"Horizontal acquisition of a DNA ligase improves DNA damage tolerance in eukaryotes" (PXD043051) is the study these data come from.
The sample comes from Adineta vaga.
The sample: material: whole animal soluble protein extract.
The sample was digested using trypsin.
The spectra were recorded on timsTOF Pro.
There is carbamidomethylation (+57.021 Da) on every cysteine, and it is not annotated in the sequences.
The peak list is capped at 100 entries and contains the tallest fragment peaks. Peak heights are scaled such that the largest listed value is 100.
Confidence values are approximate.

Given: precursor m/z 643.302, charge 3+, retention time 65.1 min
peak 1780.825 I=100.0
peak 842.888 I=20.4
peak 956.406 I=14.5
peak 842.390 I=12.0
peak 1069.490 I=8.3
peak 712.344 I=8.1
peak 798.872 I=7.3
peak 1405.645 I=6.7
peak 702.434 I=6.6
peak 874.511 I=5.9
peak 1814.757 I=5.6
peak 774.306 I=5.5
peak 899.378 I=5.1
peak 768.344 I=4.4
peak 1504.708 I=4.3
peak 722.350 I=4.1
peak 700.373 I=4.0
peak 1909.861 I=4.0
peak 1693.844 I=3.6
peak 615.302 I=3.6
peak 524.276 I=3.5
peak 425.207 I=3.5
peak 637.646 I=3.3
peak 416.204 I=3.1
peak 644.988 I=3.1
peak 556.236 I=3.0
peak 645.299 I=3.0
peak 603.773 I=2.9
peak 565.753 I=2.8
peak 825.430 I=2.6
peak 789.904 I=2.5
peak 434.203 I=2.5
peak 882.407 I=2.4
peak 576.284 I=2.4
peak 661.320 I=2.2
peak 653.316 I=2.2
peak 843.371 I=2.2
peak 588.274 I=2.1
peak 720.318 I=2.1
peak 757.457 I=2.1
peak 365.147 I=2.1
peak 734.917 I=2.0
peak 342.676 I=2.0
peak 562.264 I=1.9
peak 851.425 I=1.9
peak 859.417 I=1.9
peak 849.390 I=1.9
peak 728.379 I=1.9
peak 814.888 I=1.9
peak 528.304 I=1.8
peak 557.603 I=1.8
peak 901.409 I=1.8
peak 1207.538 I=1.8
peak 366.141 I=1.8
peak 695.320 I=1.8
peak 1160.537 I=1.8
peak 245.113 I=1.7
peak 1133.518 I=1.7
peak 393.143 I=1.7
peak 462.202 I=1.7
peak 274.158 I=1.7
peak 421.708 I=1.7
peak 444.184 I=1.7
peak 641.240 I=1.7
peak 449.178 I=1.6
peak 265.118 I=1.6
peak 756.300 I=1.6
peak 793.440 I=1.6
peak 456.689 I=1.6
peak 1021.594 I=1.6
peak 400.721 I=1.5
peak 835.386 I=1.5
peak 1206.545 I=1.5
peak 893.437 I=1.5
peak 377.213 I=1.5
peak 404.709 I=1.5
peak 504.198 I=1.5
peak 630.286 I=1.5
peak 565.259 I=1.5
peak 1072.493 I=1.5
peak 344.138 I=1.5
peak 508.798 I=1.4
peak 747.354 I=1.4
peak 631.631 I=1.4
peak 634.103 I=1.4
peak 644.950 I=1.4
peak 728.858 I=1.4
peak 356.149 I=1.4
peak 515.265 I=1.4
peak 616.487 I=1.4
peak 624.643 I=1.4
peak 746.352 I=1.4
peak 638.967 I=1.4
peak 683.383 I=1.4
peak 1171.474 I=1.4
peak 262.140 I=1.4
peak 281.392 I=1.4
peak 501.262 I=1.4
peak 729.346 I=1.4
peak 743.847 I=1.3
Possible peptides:
  FPSNYIHLGMDEVYDK 0.99
Modifications: none; Chemical formula: C88H126N20O27S; Intensity explained: 56%; Bond coverage: 12 of 15
Peak annotations: y2-NH3 245.113; y2 262.140; internal-SNY 365.147; y3 425.207; internal-PSNY 462.202; b9++ 515.265; y4 524.276; y10++ 603.773; y5 653.316; internal-PSNYIH 712.344; b6 722.350; b13-NH3++ 743.847; y6 768.344; y13++ 798.872; y14++ 842.390; y14++ iso1 842.888; b7 859.417; b15-H2O++ 882.407; y7 899.378; y8 956.406; y9 1069.490; b10 1160.537; y10 1206.545; y10 iso1 1207.538; y15 1780.825